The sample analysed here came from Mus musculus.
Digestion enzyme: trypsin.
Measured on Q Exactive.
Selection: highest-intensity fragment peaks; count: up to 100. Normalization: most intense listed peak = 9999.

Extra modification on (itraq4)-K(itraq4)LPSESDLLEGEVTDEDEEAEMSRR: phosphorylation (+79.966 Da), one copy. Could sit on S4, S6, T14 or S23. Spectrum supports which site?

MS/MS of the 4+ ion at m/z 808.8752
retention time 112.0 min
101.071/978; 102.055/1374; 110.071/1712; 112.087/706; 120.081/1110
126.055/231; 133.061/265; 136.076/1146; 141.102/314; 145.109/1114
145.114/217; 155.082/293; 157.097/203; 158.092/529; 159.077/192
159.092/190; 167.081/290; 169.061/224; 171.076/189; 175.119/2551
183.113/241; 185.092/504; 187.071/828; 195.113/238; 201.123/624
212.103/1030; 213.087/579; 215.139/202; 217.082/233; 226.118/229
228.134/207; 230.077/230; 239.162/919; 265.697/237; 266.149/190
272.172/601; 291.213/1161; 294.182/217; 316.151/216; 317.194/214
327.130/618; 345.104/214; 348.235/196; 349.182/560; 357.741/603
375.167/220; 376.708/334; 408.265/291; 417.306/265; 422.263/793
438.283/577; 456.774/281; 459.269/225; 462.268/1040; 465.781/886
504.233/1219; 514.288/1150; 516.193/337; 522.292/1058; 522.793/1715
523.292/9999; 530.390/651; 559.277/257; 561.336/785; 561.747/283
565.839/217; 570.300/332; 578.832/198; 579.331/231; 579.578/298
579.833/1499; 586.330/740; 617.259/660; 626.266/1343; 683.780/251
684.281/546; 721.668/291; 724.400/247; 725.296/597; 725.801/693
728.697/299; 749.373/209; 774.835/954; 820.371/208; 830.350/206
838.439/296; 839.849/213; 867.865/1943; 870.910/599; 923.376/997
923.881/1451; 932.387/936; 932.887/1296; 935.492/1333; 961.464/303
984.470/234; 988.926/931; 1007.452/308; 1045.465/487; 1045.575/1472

site: T14 | peptide: (itraq4)-K(itraq4)LPSESDLLEGEVT(ph)DEDEEAEMSRR. A modification at T14 accounts for b7++ at 523.292, b8++ at 579.833 and b7 at 1045.575, whereas one at S6 does not. The modification must be on T14, not on S23, to fit y8++ at 504.233, y10++ at 626.266 and y8 at 1007.452. The fragment evidence, b7++ at 523.292, b8++ at 579.833 and b7 at 1045.575, agrees with T14 but not with S4.

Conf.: 0.99
Peak labels: 175.12 y1; 749.37 y6; 1007.45 y8; 504.23 y8++; 561.75 y9++; 626.27 y10++; 683.78 y11++; 417.31 b1; 530.39 b2; 265.70 b2++; 357.74 b4++; 422.26 b5++; 465.78 b6++; 1045.58 b7; 523.29 b7++; 579.83 b8++; 158.09 y1-NH3; 617.26 y10-H2O++; 725.30 y12-H3PO4++; 774.84 y13-H3PO4++; 867.87 y15-H3PO4++; 932.39 y16-H3PO4++; 988.93 y17-H3PO4++; 1045.47 y18-H3PO4++; 456.77 b6-H2O++; 514.29 b7-H2O++; 157.10 internal-PS-CO; 159.08 internal-EG-CO; 167.08 internal-PS-H2O; 169.06 internal-EG-H2O; 185.09 internal-PS; 187.07 internal-EG; 217.08 internal-SE; 316.15 internal-SDL; 516.19 internal-PSESD; 102.06 Imm-E; 112.09 Imm-R-NH3; 145.11 whole tag; 725.80 y12-H3PO4++ isotope; 932.89 y16-H3PO4++ isotope
Probable second peptide in the scan: (itraq4)-HGGYQPSDEHK(itraq4)TDLNPDNLQGGDDLDPNYVLSSR [z=5] - 349.18 y3; 462.27 y4; 559.28 b4; 561.34 y5; 724.40 y6; 838.44 y7; 935.49 y8